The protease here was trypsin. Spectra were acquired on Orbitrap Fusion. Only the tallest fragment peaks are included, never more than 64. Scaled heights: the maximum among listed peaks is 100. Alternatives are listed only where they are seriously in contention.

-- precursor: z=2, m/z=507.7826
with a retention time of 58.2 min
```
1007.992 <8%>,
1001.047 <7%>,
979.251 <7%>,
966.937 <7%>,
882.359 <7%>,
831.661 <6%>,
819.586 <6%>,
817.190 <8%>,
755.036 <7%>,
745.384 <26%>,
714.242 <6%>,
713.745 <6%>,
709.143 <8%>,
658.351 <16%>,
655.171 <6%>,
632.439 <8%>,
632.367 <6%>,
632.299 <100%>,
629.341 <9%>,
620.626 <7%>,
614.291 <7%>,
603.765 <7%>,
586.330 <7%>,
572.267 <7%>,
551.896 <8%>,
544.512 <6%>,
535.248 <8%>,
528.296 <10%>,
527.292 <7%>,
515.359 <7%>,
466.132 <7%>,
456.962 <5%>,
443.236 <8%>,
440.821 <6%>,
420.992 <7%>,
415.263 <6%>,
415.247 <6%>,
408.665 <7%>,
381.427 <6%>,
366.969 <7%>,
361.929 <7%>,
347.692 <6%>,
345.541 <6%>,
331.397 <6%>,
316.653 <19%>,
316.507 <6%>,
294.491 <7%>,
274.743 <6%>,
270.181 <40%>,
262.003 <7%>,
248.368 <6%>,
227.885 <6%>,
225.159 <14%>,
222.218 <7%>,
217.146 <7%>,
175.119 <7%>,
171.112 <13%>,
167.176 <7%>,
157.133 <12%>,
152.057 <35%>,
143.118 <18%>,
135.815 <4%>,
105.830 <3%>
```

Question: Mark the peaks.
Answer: y1 +R = 175.119 | y5 = 535.248 | y6 +P = 632.299 | y6++ = 316.653 | y7 +L = 745.384 | b2 +GL = 171.112 | b3 +V = 270.181 | y6-H2O = 614.291 | a2 = 143.118

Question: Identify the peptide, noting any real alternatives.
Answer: GLVLPSESGR (99%)